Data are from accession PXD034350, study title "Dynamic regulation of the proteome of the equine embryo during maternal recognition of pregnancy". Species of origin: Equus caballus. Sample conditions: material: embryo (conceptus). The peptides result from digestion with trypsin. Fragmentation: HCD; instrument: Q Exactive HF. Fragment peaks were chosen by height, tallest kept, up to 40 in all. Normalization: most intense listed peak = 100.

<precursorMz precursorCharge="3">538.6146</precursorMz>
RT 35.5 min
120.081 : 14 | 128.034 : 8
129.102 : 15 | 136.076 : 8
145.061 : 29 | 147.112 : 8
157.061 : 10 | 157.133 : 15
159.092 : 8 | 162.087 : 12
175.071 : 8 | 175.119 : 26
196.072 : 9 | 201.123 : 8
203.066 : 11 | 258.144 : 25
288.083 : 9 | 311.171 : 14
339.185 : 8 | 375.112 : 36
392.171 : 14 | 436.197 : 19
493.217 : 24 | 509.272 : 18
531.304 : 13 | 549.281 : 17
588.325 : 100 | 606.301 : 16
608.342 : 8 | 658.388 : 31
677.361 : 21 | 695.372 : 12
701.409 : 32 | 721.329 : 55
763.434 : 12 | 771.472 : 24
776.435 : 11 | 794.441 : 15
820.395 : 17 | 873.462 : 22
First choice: VPTPNVSVVD[Carbamidomethyl]LTC[Carbamidomethyl]R, 70%
Neutral mass: 1612.822 Da
Peak annotations:
120.081 : 14 unknown | 128.034 : 8 unknown
129.102 : 15 unknown | 136.076 : 8 unknown
145.061 : 29 unknown | 147.112 : 8 unknown
157.061 : 10 unknown | 157.133 : 15 unknown
159.092 : 8 unknown | 162.087 : 12 unknown
175.071 : 8 unknown | 175.119 : 26 y1
196.072 : 9 unknown | 201.123 : 8 unknown
203.066 : 11 unknown | 258.144 : 25 unknown
288.083 : 9 unknown | 311.171 : 14 PNV internal
339.185 : 8 unknown | 375.112 : 36 unknown
392.171 : 14 unknown | 436.197 : 19 y3
493.217 : 24 unknown | 509.272 : 18 b5
531.304 : 13 unknown | 549.281 : 17 y4
588.325 : 100 unknown | 606.301 : 16 unknown
608.342 : 8 b6 | 658.388 : 31 unknown
677.361 : 21 b7-H2O | 695.372 : 12 b7
701.409 : 32 unknown | 721.329 : 55 y5
763.434 : 12 unknown | 771.472 : 24 unknown
776.435 : 11 b8-H2O | 794.441 : 15 b8
820.395 : 17 y6 | 873.462 : 22 unknown